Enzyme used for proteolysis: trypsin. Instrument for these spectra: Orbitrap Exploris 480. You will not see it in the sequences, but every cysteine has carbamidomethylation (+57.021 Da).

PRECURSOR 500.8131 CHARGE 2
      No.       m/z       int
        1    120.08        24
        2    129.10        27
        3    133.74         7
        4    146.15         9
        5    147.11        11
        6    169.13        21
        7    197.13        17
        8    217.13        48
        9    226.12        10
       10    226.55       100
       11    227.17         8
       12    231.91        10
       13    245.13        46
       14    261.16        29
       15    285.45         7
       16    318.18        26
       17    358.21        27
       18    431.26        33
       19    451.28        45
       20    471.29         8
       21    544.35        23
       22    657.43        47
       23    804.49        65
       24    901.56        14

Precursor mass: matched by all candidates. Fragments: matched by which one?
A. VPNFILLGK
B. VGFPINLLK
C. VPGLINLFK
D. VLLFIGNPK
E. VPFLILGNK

Answer: E

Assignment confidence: 99%
Explained peaks:
804.49,y_7
217.13,internal PF-CO
657.43,y_6
245.13,internal PF
451.28,y_8^2+
431.26,y_4
261.16,y_2
129.10,y_1-H2O
358.21,internal PFL
318.18,y_3
120.08,Imm-F
544.35,y_5
169.13,a_2
197.13,b_2
901.56,y_8
147.11,y_1
227.17,internal LI